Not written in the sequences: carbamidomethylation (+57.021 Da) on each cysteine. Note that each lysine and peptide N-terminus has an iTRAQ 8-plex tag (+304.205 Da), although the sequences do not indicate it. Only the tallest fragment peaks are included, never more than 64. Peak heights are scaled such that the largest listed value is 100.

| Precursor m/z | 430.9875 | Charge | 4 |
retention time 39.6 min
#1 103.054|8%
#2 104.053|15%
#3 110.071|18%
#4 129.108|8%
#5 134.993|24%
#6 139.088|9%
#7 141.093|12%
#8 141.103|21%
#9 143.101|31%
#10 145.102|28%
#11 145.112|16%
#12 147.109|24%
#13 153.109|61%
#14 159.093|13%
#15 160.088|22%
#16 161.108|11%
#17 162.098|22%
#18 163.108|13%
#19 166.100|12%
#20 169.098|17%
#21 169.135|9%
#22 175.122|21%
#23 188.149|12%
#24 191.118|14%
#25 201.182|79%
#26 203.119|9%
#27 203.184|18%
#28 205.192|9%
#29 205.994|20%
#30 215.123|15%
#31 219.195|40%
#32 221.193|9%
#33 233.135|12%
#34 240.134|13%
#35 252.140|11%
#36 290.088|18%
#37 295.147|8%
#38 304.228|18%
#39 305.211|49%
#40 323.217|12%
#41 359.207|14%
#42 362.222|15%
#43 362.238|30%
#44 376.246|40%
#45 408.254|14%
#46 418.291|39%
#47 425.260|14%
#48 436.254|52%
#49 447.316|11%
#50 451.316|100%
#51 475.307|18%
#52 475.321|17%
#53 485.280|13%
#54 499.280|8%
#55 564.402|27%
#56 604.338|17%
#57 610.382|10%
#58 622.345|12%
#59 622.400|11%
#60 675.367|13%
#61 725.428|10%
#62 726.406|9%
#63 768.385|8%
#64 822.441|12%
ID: MPAAFMGM[Oxidation]LK
How sure: 0.55
Other candidates: MPAAFM[Oxidation]GMLK [0.45]
These differ only in where the modification sits.
Source protein: Prostaglandin reductase 1 (Ptgr1, Q91YR9)
Position in protein: 309-318
Species: Mus musculus
Assigned peaks (best match):
104.053 Imm-M
305.211 cleaved tag
408.254 a1
436.254 b1
451.316 y1
564.402 y2
604.338 b3
675.367 b4
822.441 b5

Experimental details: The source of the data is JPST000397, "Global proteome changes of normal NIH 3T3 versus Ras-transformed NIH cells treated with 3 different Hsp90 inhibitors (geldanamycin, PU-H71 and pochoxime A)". Material from Mus musculus was analysed. The sample: material: cultured fibroblast cells; time: 24 h treatment; medium: DMEM with 10% fetal bovine serum; mixed in run: normal NIH-3T3 and Ras-transformed NIH-3T3 cells treated with vehicle (DMSO), geldanamycin, PU-H71 or pochoxime A. The proteins underwent trypsin digestion. Data acquired on TripleTOF 5600.